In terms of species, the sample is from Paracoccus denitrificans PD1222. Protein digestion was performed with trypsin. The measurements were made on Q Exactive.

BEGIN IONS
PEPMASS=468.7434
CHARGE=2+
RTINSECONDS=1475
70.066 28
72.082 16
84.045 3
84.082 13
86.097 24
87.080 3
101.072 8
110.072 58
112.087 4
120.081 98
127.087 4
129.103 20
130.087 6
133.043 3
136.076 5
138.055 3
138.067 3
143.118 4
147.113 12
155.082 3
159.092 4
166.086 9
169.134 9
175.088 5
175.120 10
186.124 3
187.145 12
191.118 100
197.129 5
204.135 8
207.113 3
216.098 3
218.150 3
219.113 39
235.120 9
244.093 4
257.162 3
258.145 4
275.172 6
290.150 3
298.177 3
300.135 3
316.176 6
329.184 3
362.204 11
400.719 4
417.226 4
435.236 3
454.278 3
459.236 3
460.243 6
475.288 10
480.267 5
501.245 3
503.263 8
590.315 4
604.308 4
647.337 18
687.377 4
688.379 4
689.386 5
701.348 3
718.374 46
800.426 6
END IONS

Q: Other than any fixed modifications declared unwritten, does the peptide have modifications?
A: No, none.

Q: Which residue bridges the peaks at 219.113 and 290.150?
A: Taking the difference yields 71.037, in agreement with alanine (A), residue mass 71.037.

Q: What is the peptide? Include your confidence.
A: AFAGDLSQK
Assignment confidence: almost certain

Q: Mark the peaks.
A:
191.118: a2
120.081: imm F
718.374: y7
219.113: b2
86.097: imm L/I
129.103: y1-H2O
647.337: y6
84.082: imm K-NH3
147.113: y1
362.204: y3
475.288: y4
101.072: imm Q
275.172: y2
130.087: y1-NH3
258.145: y2-NH3
590.315: y5
244.093: int AGD
84.045: imm Q-NH3
290.150: b3
329.184: int LSQ
257.162: y2-H2O
216.098: int SQ
701.348: y7-NH3

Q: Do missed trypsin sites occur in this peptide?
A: Count: 0.